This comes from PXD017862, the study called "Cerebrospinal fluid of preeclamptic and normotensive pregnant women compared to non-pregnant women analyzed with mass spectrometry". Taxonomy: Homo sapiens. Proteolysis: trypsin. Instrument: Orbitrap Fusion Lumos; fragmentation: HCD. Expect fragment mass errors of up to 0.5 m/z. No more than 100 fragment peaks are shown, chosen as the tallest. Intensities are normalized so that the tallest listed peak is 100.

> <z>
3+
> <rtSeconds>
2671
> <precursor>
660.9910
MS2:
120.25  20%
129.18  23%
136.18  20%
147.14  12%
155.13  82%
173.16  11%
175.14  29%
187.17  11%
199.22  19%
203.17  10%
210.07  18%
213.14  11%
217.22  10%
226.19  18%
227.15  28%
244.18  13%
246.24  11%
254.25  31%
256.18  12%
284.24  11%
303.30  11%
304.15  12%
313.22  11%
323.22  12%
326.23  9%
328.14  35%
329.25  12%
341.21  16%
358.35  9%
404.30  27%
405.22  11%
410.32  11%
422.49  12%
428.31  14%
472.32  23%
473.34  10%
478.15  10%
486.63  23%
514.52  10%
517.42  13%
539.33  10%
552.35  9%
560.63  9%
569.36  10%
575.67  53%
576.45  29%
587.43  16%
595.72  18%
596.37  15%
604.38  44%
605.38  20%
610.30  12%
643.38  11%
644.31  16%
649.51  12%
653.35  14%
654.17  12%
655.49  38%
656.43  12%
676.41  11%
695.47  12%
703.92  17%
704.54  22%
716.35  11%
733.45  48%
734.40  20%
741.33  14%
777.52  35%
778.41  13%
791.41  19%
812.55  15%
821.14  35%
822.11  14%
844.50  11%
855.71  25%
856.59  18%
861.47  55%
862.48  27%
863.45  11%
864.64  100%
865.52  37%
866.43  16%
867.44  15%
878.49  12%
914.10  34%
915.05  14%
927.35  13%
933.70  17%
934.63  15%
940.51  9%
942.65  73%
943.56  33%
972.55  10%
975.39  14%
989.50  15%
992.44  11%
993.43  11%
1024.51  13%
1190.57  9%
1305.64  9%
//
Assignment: PGVSSFTDSNQQESITKR
Reliability: confident, 99%
PTMs: none; Chemical formula: C82H133N25O32; Calculated monoisotopic mass: 1979.9548 Da; Precursor error: -1.9 ppm; Intensity explained: 47%; Backbone bonds with an ion: 17 of 17; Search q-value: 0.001; Protein: SPARC-like protein 1 (SPARCL1, Q14515); Species: Homo sapiens; Measured neutral mass: 1979.951 Da; Specificity: one end was not made by the enzyme; Order not shown by the fragments: none
Fragment assignments: 175.14 y1, 303.30 y2, 404.30 y3, 517.42 y4, 604.38 y5, 733.45 y6, 861.47 y7, 989.50 y8, 552.35 y9²⁺, 1190.57 y10, 1305.64 y11, 653.35 y11²⁺, 703.92 y12²⁺, 777.52 y13²⁺, 821.14 y14²⁺, 864.64 y15²⁺, 914.10 y16²⁺, 942.65 y17²⁺, 155.13 b2, 254.25 b3, 341.21 b4, 428.31 b5, 676.41 b7, 791.41 b8, 878.49 b9, 992.44 b10, 844.50 y7-NH3, 972.55 y8-NH3, 323.22 b4-H2O, 226.19 a3, 313.22 a4, 120.25 F immonium, 605.38 y5 13C, 734.40 y6 13C, 862.48 y7 13C